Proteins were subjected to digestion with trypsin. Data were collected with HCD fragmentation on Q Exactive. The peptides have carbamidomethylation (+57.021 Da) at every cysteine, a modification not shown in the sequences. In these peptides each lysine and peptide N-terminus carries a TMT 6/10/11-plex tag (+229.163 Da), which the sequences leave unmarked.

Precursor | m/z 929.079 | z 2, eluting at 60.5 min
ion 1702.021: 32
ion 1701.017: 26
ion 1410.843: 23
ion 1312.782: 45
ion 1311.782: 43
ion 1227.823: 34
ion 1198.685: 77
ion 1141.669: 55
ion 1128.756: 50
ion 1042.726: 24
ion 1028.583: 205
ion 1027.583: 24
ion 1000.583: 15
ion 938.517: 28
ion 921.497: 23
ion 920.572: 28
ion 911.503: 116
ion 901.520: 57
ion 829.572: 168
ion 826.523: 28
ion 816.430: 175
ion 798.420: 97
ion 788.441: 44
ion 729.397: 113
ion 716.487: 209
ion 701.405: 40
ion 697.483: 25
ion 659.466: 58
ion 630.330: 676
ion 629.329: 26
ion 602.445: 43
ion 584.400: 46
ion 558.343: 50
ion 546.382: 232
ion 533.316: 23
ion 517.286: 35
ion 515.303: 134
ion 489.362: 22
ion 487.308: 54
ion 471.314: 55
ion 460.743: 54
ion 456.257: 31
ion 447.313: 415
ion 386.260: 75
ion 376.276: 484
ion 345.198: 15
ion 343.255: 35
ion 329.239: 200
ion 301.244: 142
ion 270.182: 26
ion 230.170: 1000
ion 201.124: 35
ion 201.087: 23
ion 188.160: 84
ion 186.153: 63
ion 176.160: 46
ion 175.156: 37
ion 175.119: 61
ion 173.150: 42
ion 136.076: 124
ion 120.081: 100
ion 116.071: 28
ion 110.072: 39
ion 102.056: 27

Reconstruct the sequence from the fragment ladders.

A precursor at m/z 929.079 with charge 2+ means a neutral mass of 1856.143 Da.

Take water plus a proton (19.018) as the start and read the y series from the C-terminus:
y1 376.276: +357.258 = K(+229.16)
y2 447.313: +71.037 = A
y3 546.382: +99.069 = V
y4 659.466: +113.084 = L/I
y5 716.487: +57.021 = G
y6 829.572: +113.085 = L/I
y? 1128.756: +299.184 = a gap, left open
y? 1227.823: +99.067 = V
What is left from the last y ion to MH+: 629.33 = a gap, left open

The b series is read from the N-terminus and starts from a proton (1.007):
b1 329.239: +328.232 = V with the terminal +229.16
b2 386.260: +57.021 = G
b3 515.303: +129.043 = E
b4 630.330: +115.027 = D
b5 729.397: +99.067 = V
b6 816.430: +87.033 = S
b8 1028.583: +212.153 = a gap that fits L/I + V (order open)
b9 1141.669: +113.086 = L/I
b10 1198.685: +57.016 = G
b11 1311.782: +113.097 = L/I
b12 1410.843: +99.061 = V
Going from the last b ion to the whole peptide (MH+ minus water): 428.30 = a gap that fits A + K(+229.16) (order open)

Combined: VGEDVS[212.153 Da]LGLVAK. These steps give only the mass of each gap. Each L may be isoleucine.

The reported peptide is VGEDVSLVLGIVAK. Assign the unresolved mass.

- LV: calculated 212.152, observed 212.153
Peptide mass: 1856.139 Da (calculated).

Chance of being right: 0.99
Identified fragments: 102.06: imm E, 201.12: internal SL, 230.17: tag ion, 270.18: internal VLG, 301.24: a1+, 329.24: b1+, 376.28: y1+, 386.26: b2+, 447.31: y2+, 487.31: a3+, 515.30: b3+, 546.38: y3+, 630.33: b4+, 659.47: y4+, 701.41: a5+, 716.49: y5+, 729.40: b5+, 788.44: a6+, 798.42: b6-H2O+, 816.43: b6+, 829.57: y6+, 911.50: b7-H2O+, 920.57: p-NH3++, 1000.58: a8+, 1028.58: b8+, 1128.76: y9+, 1141.67: b9+, 1198.69: b10+, 1227.82: y10+, 1311.78: b11+, 1312.78: b11+ iso1, 1410.84: b12+